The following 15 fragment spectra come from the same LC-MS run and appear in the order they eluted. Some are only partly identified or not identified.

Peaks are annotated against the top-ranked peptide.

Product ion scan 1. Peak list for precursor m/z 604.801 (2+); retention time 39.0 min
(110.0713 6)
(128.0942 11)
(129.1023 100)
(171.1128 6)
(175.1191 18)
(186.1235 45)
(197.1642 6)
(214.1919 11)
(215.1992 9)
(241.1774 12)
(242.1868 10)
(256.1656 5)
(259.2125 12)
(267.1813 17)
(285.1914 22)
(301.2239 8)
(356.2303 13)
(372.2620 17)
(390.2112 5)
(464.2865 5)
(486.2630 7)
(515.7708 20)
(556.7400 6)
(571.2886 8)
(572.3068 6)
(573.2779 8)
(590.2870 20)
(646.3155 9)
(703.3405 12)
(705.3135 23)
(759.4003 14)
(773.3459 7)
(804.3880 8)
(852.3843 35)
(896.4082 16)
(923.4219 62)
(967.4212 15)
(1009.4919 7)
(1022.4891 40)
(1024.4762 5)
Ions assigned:
mz,ion
923.4219,y8
186.1235,b2
1022.4891,y9
852.3843,y7
705.3135,y6
285.1914,b3
590.2870,y5
175.1191,y1
267.1813,b3-H2O
356.2303,b4
171.1128,int. VA
390.2112,y3
Potential peptides:
#1 GKVAFDAESQR via the M+1 peak - 90%
Modified residues: none
Calculated mass: 1206.5993 Da

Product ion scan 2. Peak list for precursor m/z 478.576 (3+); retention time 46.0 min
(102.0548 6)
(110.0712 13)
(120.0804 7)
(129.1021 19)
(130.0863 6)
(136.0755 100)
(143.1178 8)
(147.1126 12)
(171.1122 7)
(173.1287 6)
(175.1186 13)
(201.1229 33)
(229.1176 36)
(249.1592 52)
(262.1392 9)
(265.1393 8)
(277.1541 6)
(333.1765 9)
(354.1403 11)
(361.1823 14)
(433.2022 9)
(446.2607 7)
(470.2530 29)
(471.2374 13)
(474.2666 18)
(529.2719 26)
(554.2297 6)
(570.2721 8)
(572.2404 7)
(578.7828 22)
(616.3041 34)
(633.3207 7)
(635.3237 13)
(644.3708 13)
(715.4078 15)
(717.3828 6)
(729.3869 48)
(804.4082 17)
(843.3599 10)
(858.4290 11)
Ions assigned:
mz,ion
136.0755,Imm-Y
249.1592,a2
578.7828,y11 2+
129.1021,y1-H2O
804.4082,y8
635.3237,y12 2+
110.0712,Imm-H
471.2374,y9 2+
147.1126,y1
262.1392,y2
333.1765,y3
570.2721,y11-NH3 2+
446.2607,y4
717.3828,y7
102.0548,Imm-E
130.0863,y1-NH3
277.1541,b2
Potential peptides:
#1 YINTHSAAEIADK via the M+1 peak - 99%
Modified residues: none
Calculated mass: 1431.6994 Da

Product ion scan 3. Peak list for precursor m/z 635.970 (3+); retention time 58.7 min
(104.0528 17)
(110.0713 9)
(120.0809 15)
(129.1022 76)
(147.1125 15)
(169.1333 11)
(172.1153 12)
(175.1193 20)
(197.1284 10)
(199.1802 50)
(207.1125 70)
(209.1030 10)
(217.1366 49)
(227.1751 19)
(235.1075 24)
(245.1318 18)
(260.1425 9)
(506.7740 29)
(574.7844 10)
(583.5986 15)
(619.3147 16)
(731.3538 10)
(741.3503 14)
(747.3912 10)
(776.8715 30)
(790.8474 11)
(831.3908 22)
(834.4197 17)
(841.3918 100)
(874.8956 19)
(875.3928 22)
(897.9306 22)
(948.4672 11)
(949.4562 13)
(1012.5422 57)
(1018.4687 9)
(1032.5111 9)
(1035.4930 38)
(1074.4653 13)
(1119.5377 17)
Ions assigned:
mz,ion
217.1366,a2
831.3908,y16 2+
175.1193,y1
245.1318,b2
104.0528,Imm-M
1119.5377,y11
619.3147,y6
731.3538,y14 2+
1032.5111,y10
Potential peptides:
#1 MLAEN[Deamidated]NLSADQVDGSGKR - 45%
#2 MLAENN[Deamidated]LSADQVDGSGKR - 45%
The peaks do not settle the modification site.

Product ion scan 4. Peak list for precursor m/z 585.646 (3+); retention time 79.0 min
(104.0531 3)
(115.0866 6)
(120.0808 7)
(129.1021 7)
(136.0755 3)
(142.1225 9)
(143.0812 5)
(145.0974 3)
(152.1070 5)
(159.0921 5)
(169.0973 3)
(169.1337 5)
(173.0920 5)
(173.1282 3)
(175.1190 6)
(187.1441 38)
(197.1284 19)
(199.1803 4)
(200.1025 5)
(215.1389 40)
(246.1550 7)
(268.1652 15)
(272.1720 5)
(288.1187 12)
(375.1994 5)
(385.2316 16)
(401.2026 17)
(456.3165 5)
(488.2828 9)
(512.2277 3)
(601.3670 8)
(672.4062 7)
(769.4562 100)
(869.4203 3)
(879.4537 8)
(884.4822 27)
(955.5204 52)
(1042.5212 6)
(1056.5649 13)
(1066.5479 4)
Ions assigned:
mz,ion
879.4537,y7
115.0866,a2
175.1190,y1
1042.5212,y8
200.1025,b3
159.0921,Imm-W
143.0812,b2
136.0755,Imm-Y
Potential peptides:
#1 AAGATGALVYPNHGWLR via the M+1 peak - 55%
#2 KGGLNYPGHTEILAER - 20%
#3 something unlisted - 25%
The evidence is split between these peptides.

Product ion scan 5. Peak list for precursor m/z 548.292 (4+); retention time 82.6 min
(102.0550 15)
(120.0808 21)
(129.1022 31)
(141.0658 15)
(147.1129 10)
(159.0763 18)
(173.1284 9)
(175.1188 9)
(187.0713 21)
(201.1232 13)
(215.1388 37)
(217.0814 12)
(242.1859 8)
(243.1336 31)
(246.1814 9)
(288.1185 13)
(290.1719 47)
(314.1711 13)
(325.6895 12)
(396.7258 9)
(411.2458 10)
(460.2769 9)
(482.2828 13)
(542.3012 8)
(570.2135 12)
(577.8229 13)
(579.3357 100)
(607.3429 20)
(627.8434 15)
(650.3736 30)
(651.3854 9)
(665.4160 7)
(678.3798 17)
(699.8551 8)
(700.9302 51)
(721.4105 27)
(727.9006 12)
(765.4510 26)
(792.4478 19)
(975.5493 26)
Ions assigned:
mz,ion
579.3357,y5
290.1719,y5 2+
650.3736,y6
721.4105,y7
187.0713,b2
792.4478,y8
159.0763,a2
102.0550,Imm-E
288.1185,int. SEA
201.1232,int. LS
482.2828,y4
217.0814,int. SE
325.6895,y6 2+
411.2458,y3
175.1188,y1
396.7258,y8 2+
173.1284,int. LS-CO
699.8551,b14 2+
242.1859,int. LK
Potential peptides:
#1 ADLSSLKD[Dehydrated]LGTVSEAAAPAHVR - 10%
#2 ADLSSLKDLGT[Dehydrated]VSEAAAPAHVR - 10%
#3 ADLS[Dehydrated]SLKDLGTVSEAAAPAHVR - 5%
#4 ADLSS[Dehydrated]LKDLGTVSEAAAPAHVR - 5%
#5 something unlisted - 70%
The peaks do not settle the modification site.

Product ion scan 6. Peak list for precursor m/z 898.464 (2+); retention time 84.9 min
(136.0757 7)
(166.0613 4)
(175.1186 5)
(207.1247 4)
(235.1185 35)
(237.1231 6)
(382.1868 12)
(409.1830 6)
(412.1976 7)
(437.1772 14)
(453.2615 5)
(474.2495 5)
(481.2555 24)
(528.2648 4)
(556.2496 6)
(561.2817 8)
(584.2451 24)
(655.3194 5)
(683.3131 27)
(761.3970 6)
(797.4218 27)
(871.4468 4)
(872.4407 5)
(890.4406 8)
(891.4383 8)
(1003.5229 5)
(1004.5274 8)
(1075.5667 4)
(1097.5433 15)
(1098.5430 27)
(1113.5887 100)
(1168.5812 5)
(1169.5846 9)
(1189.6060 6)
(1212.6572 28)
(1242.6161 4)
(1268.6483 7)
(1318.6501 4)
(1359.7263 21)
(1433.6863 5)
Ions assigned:
mz,ion
1098.5430,y10 iso1
1097.5433,y10
1169.5846,y11 iso1
175.1186,y1
1168.5812,y11
871.4468,y8
528.2648,b5
Potential peptides:
#1 ALDEVVAPEPAAPTQMR via the M+1 peak - 65%
#2 something unlisted - 35%

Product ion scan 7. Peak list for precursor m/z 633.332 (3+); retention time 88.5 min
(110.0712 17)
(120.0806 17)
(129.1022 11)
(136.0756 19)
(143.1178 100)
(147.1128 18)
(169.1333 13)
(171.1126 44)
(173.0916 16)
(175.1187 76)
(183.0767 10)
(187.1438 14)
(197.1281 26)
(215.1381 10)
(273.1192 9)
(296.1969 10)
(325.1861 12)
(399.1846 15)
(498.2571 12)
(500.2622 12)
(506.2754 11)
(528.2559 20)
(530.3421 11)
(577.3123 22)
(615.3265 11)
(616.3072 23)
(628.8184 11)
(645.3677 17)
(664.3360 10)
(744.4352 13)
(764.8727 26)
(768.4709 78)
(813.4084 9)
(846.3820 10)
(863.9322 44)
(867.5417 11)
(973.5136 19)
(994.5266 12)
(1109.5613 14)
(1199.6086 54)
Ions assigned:
mz,ion
143.1178,a2
175.1187,y1
1199.6086,y11
863.9322,y16 2+
171.1126,b2
577.3123,y5
973.5136,y9
110.0712,Imm-H
120.0806,Imm-F
173.0916,int. TA
325.1861,b4-H2O
506.2754,y4
813.4084,y15 2+
Potential peptides:
#1 AVTAAFHPEPEAVAMLSR via the M+1 peak - 90%
Modified residues: none
Calculated mass: 1895.9564 Da

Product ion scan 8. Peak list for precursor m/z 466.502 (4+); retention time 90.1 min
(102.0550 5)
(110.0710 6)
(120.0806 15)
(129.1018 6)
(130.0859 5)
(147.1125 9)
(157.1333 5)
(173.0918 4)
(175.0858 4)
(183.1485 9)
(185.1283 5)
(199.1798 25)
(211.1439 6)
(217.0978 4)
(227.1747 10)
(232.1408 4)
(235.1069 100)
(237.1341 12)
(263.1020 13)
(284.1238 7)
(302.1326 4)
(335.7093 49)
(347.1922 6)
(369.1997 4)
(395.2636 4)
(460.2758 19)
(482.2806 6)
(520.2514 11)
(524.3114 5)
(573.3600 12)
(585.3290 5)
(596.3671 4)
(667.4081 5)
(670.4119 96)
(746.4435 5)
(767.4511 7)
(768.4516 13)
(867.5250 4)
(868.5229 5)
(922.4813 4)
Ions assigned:
mz,ion
120.0806,Imm-F
237.1341,b2
520.2514,b5
147.1125,y1
129.1018,y1-H2O
110.0710,Imm-H
102.0550,Imm-E
130.0859,y1-NH3
922.4813,y8
Potential peptides:
#1 VHPDALAVHGITDEFLK via the M+1 peak - 75%
#2 something unlisted - 25%

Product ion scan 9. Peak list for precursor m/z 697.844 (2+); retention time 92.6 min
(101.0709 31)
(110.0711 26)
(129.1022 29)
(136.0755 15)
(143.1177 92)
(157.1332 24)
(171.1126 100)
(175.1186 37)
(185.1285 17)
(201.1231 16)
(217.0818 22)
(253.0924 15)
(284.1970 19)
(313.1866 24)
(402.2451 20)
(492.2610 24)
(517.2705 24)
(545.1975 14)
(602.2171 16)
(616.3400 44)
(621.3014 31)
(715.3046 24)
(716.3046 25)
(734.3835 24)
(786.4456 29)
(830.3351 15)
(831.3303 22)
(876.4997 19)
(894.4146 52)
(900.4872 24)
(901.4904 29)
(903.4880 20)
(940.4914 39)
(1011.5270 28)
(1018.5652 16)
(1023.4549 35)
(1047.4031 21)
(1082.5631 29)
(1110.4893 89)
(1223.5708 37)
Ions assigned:
mz,ion
171.1126,b2
143.1177,a2
1110.4893,y9
894.4146,y7
1223.5708,y10
175.1186,y1
1023.4549,y8
621.3014,y5
734.3835,y6
492.2610,y4
217.0818,int. SE
284.1970,b3
201.1231,int. LS
Potential peptides:
#1 AVLSEC[Carbamidomethyl]LESMVR via the M+1 peak - 99%
Modified residues: carbamidomethylation on C6
Calculated mass: 1392.6741 Da
Source protein: alpha-L-rhamnosidase (pRL100260, Q1M7P3)
Location: 440-451

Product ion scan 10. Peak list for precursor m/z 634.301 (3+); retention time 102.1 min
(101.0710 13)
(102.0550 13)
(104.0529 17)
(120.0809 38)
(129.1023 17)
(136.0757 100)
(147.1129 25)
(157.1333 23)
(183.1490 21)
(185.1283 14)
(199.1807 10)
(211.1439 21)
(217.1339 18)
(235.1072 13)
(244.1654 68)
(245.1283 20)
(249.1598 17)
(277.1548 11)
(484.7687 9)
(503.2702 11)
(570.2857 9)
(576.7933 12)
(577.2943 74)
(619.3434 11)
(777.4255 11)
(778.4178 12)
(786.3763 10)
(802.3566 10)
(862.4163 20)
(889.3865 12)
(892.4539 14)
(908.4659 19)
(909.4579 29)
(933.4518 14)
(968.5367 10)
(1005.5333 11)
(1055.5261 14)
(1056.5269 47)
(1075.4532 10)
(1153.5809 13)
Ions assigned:
mz,ion
136.0757,Imm-Y
244.1654,y2
120.0809,Imm-F
147.1129,y1
157.1333,a2
183.1490,int. IP-CO
211.1439,int. IP
862.4163,y7
104.0529,Imm-M
129.1023,y1-H2O
933.4518,y8
185.1283,b2
102.0550,Imm-E
235.1072,int. FS
101.0710,Imm-Q
786.3763,b7-H2O
570.2857,b5
Potential peptides:
#1 ALQEQFSYANEMMIPK via the M+1 peak - 90%
Modified residues: none
Calculated mass: 1898.8907 Da

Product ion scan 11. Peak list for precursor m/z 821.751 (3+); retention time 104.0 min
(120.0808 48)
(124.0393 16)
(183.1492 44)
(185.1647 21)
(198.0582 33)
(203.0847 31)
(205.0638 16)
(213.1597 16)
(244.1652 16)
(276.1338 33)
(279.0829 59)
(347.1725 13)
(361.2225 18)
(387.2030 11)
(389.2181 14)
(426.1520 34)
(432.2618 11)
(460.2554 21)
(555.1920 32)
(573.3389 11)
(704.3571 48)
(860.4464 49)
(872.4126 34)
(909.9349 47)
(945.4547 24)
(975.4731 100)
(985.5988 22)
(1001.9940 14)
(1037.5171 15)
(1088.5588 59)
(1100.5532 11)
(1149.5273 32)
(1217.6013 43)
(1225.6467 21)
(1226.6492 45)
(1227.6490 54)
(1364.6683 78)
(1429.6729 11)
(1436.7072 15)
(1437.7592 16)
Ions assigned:
mz,ion
120.0808,Imm-F
909.9349,y18 2+
276.1338,b3
1149.5273,y11
945.4547,y19 2+
460.2554,b5
361.2225,a4
1037.5171,y21 2+
1001.9940,y20 2+
389.2181,b4
432.2618,a5
573.3389,b6
Potential peptides:
#1 AGFIALAPDGLTSVGGYPGNDEKGR via the M+1 peak - 90%
Modified residues: none
Calculated mass: 2461.2238 Da

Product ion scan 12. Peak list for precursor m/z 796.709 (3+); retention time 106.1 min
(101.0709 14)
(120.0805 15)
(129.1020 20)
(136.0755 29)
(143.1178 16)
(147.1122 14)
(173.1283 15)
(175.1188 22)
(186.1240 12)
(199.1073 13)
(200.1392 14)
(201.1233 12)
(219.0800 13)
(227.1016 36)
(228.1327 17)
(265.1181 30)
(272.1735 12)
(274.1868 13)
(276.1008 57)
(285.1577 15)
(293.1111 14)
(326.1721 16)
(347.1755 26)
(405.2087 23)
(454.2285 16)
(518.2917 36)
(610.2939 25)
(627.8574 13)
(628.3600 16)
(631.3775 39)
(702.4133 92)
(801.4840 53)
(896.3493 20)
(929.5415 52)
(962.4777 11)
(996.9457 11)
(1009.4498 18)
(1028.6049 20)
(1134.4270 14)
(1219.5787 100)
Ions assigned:
mz,ion
702.4133,y6
801.4840,y7
929.5415,y8
631.3775,y5
518.2917,y4
227.1016,int. PE
265.1181,a2
136.0755,Imm-Y
405.2087,y3
175.1188,y1
1028.6049,y9
228.1327,int. VQ
628.3600,y11 2+ iso1
326.1721,int. PEV
454.2285,int. PEVQ
173.1283,int. TV-CO
293.1111,b2
200.1392,int. VQ-CO
101.0709,Imm-Q
1134.4270,b11
199.1073,int. PE-CO
627.8574,y11 2+
201.1233,int. TV
962.4777,y18 2+
Potential peptides:
#1 EYATVEGDTGSPEVQVAILTER and an aluminium ion in place of three protons (+23.958 Da), position not fixed by the fragments - 90%

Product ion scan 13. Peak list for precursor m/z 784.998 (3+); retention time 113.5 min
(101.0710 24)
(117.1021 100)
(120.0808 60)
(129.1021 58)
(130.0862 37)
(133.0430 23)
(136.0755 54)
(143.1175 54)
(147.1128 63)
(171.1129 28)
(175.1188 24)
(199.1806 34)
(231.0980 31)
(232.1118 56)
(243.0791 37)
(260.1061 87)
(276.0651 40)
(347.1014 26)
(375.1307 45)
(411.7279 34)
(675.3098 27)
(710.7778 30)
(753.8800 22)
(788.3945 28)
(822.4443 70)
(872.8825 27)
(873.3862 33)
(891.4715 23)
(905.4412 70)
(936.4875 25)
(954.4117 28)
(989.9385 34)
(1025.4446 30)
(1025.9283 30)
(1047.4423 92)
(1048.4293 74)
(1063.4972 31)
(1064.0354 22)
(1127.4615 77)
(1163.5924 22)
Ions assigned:
mz,ion
1047.4423,y18 2+
260.1061,b2
1127.4615,y19 2+
147.1128,y1
120.0808,Imm-F
129.1021,y1-H2O
232.1118,a2
136.0755,Imm-Y
375.1307,b3
130.0862,y1-NH3
989.9385,y17 2+
873.3862,y15 2+ iso1
954.4117,y16 2+
872.8825,y15 2+
347.1014,int. C[Carbamidomethyl]DA
133.0430,Imm-C(cam)
Potential peptides:
#1 VC[Carbamidomethyl]DAYGTGYFYIPGTETC[Carbamidomethyl]LK and a calcium ion in place of two protons (+37.947 Da), position not fixed by the fragments - 40%
#2 something unlisted - 60%

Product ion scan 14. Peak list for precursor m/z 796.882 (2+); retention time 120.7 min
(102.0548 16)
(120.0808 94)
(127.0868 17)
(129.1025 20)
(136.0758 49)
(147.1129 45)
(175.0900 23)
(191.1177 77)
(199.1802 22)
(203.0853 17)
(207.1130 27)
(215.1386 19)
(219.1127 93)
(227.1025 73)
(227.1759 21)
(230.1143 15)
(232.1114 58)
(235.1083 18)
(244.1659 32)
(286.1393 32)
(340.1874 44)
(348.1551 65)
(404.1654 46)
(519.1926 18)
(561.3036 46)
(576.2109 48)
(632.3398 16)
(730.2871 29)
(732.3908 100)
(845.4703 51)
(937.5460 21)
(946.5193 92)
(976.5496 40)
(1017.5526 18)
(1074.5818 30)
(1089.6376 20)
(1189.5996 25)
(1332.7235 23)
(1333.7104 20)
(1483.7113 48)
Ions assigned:
mz,ion
732.3908,y6
120.0808,Imm-F
946.5193,y8
845.4703,y7
576.2109,b5
404.1654,b3
147.1129,y1
286.1393,int. LDG
1074.5818,y10
730.2871,b7-H2O
1189.5996,y11
129.1025,y1-H2O
519.1926,b4
1017.5526,y9
102.0548,Imm-E
230.1143,int. GAT
Potential peptides:
#1 C[Pyro-carbamidomethyl]FLDGATLSQEQIK - 70%
#2 something unlisted - 30%

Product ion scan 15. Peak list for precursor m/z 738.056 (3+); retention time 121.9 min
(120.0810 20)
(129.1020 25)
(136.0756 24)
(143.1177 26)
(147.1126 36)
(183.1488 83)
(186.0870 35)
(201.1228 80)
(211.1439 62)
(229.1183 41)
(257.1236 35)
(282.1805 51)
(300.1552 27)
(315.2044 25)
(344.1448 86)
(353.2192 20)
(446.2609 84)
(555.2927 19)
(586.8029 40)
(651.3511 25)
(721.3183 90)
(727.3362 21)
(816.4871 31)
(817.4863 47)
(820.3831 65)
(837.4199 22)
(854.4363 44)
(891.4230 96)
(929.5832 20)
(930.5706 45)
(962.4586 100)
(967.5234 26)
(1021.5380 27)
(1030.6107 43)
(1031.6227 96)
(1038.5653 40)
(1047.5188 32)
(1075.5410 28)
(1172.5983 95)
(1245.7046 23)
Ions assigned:
mz,ion
962.4586,y9
891.4230,y8
1172.5983,y11
721.3183,y6
446.2609,y4
183.1488,int. PL-CO
820.3831,y7
211.1439,int. PL
282.1805,int. LAP
854.4363,b9
1038.5653,b11
586.8029,y11 2+
147.1126,y1
257.1236,b3
186.0870,b2
1075.5410,y10
300.1552,int. LGE
1021.5380,b11-NH3
967.5234,b10
129.1020,y1-H2O
651.3511,b7-NH3
353.2192,int. APLA
555.2927,b6
Potential peptides:
#1 ANAANLLGELAPLAAVC[Carbamidomethyl]DPTTK via the M+2 peak - 99%
Modified residues: carbamidomethylation on C17
Calculated mass: 2209.1413 Da

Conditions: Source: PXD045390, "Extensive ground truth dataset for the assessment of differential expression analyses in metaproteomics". Protease for the digest: trypsin. Recorded with HCD fragmentation (instrument: Orbitrap Exploris 480).